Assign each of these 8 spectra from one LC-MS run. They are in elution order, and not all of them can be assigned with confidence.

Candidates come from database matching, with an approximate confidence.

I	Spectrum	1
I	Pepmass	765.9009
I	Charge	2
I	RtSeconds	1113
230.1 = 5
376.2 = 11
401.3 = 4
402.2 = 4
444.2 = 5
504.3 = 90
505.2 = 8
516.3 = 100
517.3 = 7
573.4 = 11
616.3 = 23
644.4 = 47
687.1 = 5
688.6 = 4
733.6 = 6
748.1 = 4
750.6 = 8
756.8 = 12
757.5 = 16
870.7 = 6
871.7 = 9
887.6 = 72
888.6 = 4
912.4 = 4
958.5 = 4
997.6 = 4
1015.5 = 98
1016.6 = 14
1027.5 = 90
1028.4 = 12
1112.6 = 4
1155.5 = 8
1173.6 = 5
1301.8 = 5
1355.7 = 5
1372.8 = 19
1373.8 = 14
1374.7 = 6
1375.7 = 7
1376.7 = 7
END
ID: [TMT6plex]-GNN[Deamidated]GAPGNDGAK[TMT6plex] [95%]
Mods: a TMT 6/10/11-plex tag on the N-terminus, deamidation on N3 and a TMT 6/10/11-plex tag on K12
Elemental formula: C57[13C]8H105N17[15N]2O23
Protein's organism: Mus musculus
Matched peaks:
| m/z | ion |
|---|---|
| 376.2 | y1 |
| 504.3 | y3 |
| 733.6 | y5 |
| 887.6 | y7 |
| 444.2 | y7(2+) |
| 958.5 | y8 |
| 1015.5 | y9 |
| 401.3 | b2 |
| 516.3 | b3 |
| 573.4 | b4 |
| 644.4 | b5 |
| 912.4 | b8 |
| 1027.5 | b9 |
| 1155.5 | b11 |
| 997.6 | y9-18 |
| 1112.6 | y10-18 |
| 616.3 | a5 |
| 756.8 | precursor-18(2+) |
| 505.2 | y3 iso1 |
| 517.3 | b3 iso1 |
| 888.6 | y7 iso1 |
| 1016.6 | y9 iso1 |
| 1028.4 | b9 iso1 |

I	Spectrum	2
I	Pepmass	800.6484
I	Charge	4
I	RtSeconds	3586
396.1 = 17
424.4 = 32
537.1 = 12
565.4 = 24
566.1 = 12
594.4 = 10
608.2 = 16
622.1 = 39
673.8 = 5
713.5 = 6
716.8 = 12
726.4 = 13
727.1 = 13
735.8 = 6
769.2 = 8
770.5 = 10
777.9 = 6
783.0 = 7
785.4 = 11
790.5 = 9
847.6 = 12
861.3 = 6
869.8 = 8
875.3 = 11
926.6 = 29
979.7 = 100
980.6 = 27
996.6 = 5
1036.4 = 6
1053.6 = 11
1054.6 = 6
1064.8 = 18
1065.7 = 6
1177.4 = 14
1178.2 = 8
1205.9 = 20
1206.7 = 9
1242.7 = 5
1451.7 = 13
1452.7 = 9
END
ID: [TMT6plex]-GHP[Oxidation]GPVGPQGLP[Oxidation]GAAGHP[Oxidation]GVEGPEGP[Oxidation]P[Oxidation]GPTGR [20%] / [TMT6plex]-GHP[Oxidation]GPVGPQGLP[Oxidation]GAAGHP[Oxidation]GVEGPEGPP[Oxidation]GP[Oxidation]TGR [20%]
These differ only in where the modification sits.
Matched peaks under the best match:
| m/z | ion |
|---|---|
| 713.5 | y7 |
| 770.5 | y8 |
| 996.6 | y10 |
| 1053.6 | y11 |
| 1451.7 | y15 |
| 726.4 | y15(2+) |
| 979.7 | y21(2+) |
| 1036.4 | y22(2+) |
| 1064.8 | y23(2+) |
| 1177.4 | y25(2+) |
| 785.4 | y25(3+) |
| 1205.9 | y26(2+) |
| 869.8 | y28(3+) |
| 594.4 | b4 |
| 790.5 | b6 |
| 396.1 | b6(2+) |
| 847.6 | b7 |
| 537.1 | b9(2+) |
| 565.4 | b10(2+) |
| 1242.7 | b11 |
| 622.1 | b11(2+) |
| 777.9 | b15(2+) |
| 875.3 | b17(2+) |
| 716.8 | b21(3+) |
| 735.8 | b22(3+) |
| 926.6 | b8-18 |
| 424.4 | b2 or b7(2+) |
| 1452.7 | y15 iso1 |

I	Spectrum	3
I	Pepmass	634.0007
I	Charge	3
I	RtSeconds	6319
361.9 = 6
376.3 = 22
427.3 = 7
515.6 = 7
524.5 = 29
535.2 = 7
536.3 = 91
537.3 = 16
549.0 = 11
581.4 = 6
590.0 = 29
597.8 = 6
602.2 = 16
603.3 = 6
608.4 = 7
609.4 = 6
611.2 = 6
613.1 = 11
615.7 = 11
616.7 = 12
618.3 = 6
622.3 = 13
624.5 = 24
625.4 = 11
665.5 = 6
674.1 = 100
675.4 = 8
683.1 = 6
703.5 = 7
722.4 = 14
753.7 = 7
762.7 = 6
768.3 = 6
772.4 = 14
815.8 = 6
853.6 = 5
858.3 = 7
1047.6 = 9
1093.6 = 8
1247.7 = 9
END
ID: [TMT6plex]-TGTLTTN[Deamidated]QMSVC[Carbamidomethyl]K[TMT6plex] [65%] / [TMT6plex]-TGTLTTNQ[Deamidated]MSVC[Carbamidomethyl]K[TMT6plex] [30%]
These differ only in where the modification sits.
Protein's organism: Mus musculus
Matched peaks under the best match:
| m/z | ion |
|---|---|
| 376.3 | y1 |
| 536.3 | y2 |
| 722.4 | y4 |
| 361.9 | y4(2+) |
| 853.6 | y5 |
| 427.3 | y5(2+) |
| 549.0 | y7(2+) |
| 602.2 | b4 |
| 703.5 | b5 |
| 1047.6 | b8 |
| 524.5 | b8(2+) |
| 590.0 | b9(2+) |
| 683.1 | b11(2+) |
| 618.3 | y3-17 |
| 1247.7 | b10-18 |
| 624.5 | b10-18(2+) |
| 674.1 | b11-18(2+) |
| 537.3 | y2 iso1 |
| 603.3 | b4 iso1 |

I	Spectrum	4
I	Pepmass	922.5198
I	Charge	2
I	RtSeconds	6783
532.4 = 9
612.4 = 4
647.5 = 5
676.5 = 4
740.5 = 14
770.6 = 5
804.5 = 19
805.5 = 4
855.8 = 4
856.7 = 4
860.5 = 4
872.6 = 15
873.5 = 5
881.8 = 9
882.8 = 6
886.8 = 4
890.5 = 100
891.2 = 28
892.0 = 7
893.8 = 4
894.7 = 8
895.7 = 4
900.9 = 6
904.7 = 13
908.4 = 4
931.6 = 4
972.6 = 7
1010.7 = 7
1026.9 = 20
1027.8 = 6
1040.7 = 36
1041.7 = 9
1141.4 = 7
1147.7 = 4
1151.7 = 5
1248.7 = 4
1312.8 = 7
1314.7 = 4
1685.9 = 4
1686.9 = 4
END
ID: [TMT6plex]-SVM[Oxidation]LQPAPQDVGK[TMT6plex] [85%]
Mods: a TMT 6/10/11-plex tag on the N-terminus, oxidation on M3 and a TMT 6/10/11-plex tag on K13
Elemental formula: C75[13C]8H140N18[15N]2O24S
Protein's organism: Mus musculus
Matched peaks:
| m/z | ion |
|---|---|
| 532.4 | y3 |
| 647.5 | y4 |
| 872.6 | y6 |
| 1040.7 | y8 |
| 676.5 | b4 |
| 804.5 | b5 |
| 972.6 | b7 |
| 1312.8 | b10 |
| 1151.7 | y9-17 |
| 805.5 | b5 iso1 |
| 873.5 | y6 iso1 |
| 1041.7 | y8 iso1 |

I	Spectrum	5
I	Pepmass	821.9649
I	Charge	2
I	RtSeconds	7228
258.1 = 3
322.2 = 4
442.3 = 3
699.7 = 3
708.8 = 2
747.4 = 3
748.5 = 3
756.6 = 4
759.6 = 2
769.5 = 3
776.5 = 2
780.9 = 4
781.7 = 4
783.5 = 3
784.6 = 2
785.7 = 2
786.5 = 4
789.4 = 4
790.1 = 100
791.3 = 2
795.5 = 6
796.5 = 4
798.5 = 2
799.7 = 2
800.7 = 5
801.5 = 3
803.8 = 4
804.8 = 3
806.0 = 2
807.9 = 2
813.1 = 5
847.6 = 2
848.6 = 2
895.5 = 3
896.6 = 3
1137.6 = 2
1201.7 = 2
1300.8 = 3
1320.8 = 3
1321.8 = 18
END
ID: [TMT6plex]-IVHTDALIIDM[Oxidation]R at M+1 [50%]
Matched peaks:
| m/z | ion |
|---|---|
| 322.2 | y2 |
| 776.5 | y6 |
| 847.6 | y7 |
| 442.3 | b2 |
| 795.5 | b5 |
| 1320.8 | b10 |
| 759.6 | y6-17 |
| 796.5 | b5 iso1 |

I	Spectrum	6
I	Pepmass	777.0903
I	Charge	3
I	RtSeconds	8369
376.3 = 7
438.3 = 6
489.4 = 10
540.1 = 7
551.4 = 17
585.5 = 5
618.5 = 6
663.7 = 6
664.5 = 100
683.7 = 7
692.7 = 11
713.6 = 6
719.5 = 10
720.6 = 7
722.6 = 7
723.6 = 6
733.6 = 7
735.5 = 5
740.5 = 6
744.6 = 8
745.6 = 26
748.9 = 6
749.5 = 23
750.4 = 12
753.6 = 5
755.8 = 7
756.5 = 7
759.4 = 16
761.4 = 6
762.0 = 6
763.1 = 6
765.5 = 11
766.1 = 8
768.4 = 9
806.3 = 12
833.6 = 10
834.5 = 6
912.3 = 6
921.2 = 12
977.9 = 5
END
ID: [TMT6plex]-ELLHNQNSW[Dioxidation]LNTELK[TMT6plex] [85%]
Mods: a TMT 6/10/11-plex tag on the N-terminus, dioxidation on W9 and a TMT 6/10/11-plex tag on K15
Elemental formula: C97[13C]8H167N25[15N]2O32
Protein's organism: Mus musculus
Matched peaks:
| m/z | ion |
|---|---|
| 376.3 | y1 |
| 489.4 | y2 |
| 618.5 | y3 |
| 719.5 | y4 |
| 833.6 | y5 |
| 585.5 | b3 |
| 722.6 | b4 |
| 540.1 | b7(2+) |
| 692.7 | b9(2+) |
| 748.9 | b10(2+) |
| 806.3 | b11(2+) |
| 921.2 | b13(2+) |
| 834.5 | y5 iso1 |

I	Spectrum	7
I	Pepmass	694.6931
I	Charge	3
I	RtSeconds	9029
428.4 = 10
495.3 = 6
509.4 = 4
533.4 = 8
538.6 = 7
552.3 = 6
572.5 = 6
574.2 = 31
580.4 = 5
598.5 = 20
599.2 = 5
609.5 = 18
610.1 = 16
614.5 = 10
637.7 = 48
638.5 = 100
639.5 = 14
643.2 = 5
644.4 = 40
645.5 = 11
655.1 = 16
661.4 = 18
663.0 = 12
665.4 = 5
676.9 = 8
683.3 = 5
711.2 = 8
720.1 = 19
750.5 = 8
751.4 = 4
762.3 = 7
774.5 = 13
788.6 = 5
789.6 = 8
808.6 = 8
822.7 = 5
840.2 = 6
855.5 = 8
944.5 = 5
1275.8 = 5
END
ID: [TMT6plex]-SDVLPGGPADGLLQENDR [90%]
Mods: a TMT 6/10/11-plex tag on the N-terminus
Elemental formula: C85[13C]4H145N24[15N]O32
Protein's organism: Mus musculus
Matched peaks:
| m/z | ion |
|---|---|
| 533.4 | y4 |
| 661.4 | y5 |
| 774.5 | y6 |
| 944.5 | y8 |
| 614.5 | y11(2+) |
| 720.1 | y14(2+) |
| 644.4 | b4 |
| 855.5 | b7 |
| 428.4 | b7(2+) |
| 598.5 | b11(2+) |
| 655.1 | b12(2+) |
| 840.2 | b15(2+) |
| 645.5 | b4 iso1 |

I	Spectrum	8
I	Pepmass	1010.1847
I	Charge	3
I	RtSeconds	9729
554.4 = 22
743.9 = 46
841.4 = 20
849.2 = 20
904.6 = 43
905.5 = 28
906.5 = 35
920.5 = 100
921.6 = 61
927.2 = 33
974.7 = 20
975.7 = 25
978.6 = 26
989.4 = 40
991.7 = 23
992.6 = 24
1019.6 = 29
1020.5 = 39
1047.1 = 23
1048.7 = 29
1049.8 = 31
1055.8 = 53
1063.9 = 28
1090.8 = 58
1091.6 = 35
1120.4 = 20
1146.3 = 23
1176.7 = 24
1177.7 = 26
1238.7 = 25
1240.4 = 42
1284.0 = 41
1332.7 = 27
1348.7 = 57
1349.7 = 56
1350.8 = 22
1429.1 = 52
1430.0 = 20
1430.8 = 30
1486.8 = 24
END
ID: [TMT6plex]-GARMLWELAIDFSARC[Carbamidomethyl]SENSEK[TMT6plex] [25%] / [TMT6plex]-ASSPC[Carbamidomethyl]QEFEQFQIVPTVETPYLAR at M+2 [20%]
More than one sequence is compatible with the scan.
Matched peaks under the best match:
| m/z | ion |
|---|---|
| 1238.7 | y8 |
| 978.6 | y15(2+) |
| 743.9 | b11(2+) |

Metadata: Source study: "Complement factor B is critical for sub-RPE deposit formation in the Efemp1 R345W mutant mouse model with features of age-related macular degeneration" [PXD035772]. Organism(s): Mus musculus. Whole eyes minus lens; reduction, alkylation, ethanol-chloroform precipitation, trypsin digestion, TMT11 labelling, pooled, high-pH reversed-phase fractionation into 12 fractions, SPS-MS3 on Orbitrap Fusion Lumos. Protein digestion was performed with trypsin. The instrument was Orbitrap Fusion Lumos, and the fragmentation method was CID. Fragments were measured at unit resolution, so match them within 0.5 m/z.